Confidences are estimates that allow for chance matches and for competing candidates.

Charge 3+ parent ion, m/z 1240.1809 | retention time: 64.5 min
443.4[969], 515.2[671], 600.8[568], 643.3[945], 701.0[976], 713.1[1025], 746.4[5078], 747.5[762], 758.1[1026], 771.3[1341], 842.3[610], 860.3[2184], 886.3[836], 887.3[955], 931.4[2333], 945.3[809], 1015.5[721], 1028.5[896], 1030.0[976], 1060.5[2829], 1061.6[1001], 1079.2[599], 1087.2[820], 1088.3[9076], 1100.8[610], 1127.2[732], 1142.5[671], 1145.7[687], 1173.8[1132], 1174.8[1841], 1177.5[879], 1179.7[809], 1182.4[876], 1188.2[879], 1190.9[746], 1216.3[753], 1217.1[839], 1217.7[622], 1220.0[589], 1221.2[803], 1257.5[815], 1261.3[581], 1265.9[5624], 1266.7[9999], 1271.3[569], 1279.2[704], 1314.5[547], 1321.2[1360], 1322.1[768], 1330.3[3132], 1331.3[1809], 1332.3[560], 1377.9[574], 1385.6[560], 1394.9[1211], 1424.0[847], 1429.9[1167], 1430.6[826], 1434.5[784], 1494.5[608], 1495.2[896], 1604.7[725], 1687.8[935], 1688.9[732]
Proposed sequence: [+42.0106]-MEDPSEEAEQPSGDPGMGMDSVEAGDTT[+79.9663]PPTK[+304.2071] 70% or [+42.0106]-MEDPSEEAEQPSGDPGMGMDSVEAGDT[+79.9663]TPPTK[+304.2071] 25%
Positional isomers that this scan does not fully resolve.
Protein's organism: Mus musculus; Observed mass: 3717.521 Da
Labelled peaks for the leading candidate:
- y18^2+, 1088.3
- y22^2+, 1265.9
- y4, 746.4
- y23^2+, 1330.3
- b9, 1060.5
- b8, 931.4
- b7, 860.3
- y23-18^2+, 1321.2
- y24^2+, 1394.9
- y25^2+, 1429.9
- y9-98 or y20^2+, 1173.8
- b6-18, 713.1
- b9 13C, 1061.6
- y10^2+, 701.0
- b11^2+, 643.3
- y6, 1028.5
- b10, 1188.2
- y22-98^2+, 1217.1
- y15^2+, 945.3
- y4 13C, 747.5
- y19^2+, 1145.7
- b4, 515.2
- b7-18, 842.3
- y26^2+, 1494.5
- y18-18^2+, 1079.2
- y8^2+, 600.8
- y24-18^2+, 1385.6

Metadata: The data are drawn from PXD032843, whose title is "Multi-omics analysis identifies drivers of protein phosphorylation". The biological source of the sample is Mus musculus. The sample: strain: Collaborative Cross strains (mixed in multiplex); material: kidney; treatment: fasted 6 hours; extract: Fe-NTA phosphopeptide enrichment; multiplexed samples: male and female mice of 58 Collaborative Cross strains plus pooled reference. The peptides result from digestion with trypsin. Dissociation method: CID. Fragment masses are of low resolution, good to about 0.5 m/z.